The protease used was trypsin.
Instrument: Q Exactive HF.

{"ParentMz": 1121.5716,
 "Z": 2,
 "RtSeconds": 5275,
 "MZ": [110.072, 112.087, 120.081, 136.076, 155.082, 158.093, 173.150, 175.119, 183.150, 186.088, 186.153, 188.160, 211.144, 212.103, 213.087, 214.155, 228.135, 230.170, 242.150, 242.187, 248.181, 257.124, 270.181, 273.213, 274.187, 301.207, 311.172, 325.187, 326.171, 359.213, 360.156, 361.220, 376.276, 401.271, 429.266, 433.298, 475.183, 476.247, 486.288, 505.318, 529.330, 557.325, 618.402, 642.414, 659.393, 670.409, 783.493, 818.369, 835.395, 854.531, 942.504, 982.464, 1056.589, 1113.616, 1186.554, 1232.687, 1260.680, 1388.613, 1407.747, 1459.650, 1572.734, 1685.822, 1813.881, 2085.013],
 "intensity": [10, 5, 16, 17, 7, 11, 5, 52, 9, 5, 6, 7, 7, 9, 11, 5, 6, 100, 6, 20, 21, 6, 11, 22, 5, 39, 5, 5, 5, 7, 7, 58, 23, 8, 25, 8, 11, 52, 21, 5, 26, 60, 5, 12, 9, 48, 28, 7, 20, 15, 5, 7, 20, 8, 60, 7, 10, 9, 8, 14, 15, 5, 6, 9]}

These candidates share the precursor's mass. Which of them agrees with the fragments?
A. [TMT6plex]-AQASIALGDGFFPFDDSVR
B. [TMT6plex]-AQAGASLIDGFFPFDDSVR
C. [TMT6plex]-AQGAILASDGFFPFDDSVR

Chosen: C ([TMT6plex]-AQGAILASDGFFPFDDSVR). A count of matched b and y ions gives 14 for A, 16 for B and 23 for C.

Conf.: secure
Peak assignments: cleaved tag = 230.17, b4 = 557.33, y10 = 1186.55, y3 = 361.22, y1 = 175.12, y4 = 476.25, b5 = 670.41, b1 = 301.21, b6 = 783.49, a4 = 529.33, b2 = 429.27, a1 = 273.21, b3 = 486.29, b9 = 1056.59, y7 = 835.40, imm F = 120.08, b7 = 854.53, y14 = 1572.73, y13 = 1459.65, a5 = 642.41, int PFDD = 475.18, y1-17 = 158.09, b11 = 1260.68, y12 = 1388.61, a2 = 401.27, b10 = 1113.62, b12 = 1407.75, y8 = 982.46, a11 = 1232.69, y7-17 = 818.37, int PFD = 360.16, int GAI = 242.15, y17 = 1813.88, int QGA = 257.12, y2 = 274.19, y15 = 1685.82, imm R-17 = 112.09, int QG = 186.09